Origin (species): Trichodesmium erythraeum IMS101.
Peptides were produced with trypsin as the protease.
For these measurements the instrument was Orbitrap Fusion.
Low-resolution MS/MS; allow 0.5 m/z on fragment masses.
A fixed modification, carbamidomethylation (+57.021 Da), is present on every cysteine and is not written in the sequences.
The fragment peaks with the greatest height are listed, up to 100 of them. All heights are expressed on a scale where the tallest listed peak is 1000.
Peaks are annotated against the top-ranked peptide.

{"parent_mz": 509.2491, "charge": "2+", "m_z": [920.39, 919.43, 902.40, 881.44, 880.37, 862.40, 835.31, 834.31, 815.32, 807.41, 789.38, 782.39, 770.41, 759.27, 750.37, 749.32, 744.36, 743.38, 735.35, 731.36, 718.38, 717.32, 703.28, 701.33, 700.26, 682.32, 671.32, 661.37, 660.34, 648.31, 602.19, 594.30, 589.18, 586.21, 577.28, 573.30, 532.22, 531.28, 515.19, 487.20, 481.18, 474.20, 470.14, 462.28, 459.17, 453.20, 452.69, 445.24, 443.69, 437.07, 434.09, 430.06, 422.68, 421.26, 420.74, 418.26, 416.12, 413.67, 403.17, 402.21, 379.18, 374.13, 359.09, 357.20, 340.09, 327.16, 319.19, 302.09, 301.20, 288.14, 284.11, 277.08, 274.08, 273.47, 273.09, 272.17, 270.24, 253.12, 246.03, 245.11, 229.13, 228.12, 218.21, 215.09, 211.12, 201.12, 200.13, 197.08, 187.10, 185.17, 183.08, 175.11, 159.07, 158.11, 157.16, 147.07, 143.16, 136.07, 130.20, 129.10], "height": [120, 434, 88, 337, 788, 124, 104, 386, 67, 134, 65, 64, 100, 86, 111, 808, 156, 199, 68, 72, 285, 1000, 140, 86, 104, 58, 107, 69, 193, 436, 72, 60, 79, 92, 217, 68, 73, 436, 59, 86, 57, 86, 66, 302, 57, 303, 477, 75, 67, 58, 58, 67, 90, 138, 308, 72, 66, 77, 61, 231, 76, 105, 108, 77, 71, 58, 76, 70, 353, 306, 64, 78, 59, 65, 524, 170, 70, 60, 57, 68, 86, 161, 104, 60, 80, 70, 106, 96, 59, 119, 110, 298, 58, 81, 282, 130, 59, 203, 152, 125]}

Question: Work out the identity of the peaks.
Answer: 136.07 = imm(Y); 157.16 = y1-H2O; 175.11 = y1; 270.24 = y2-H2O; 273.09 = a2; 288.14 = y2; 301.20 = b2; 402.21 = y3; 403.17 = y3 iso1; 459.17 = a3; 487.20 = b3; 531.28 = y4; 532.22 = y4 iso1; 700.26 = y5-NH3; 717.32 = y5; 718.38 = y5 iso1; 815.32 = a6; 862.40 = y6-H2O; 880.37 = y6; 881.44 = y6 iso1

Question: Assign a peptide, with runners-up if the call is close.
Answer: HYWENLR
Estimated probability: 99%

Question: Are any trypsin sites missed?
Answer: None were missed.

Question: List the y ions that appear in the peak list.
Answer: y1, y2, y3, y4, y5 and y6.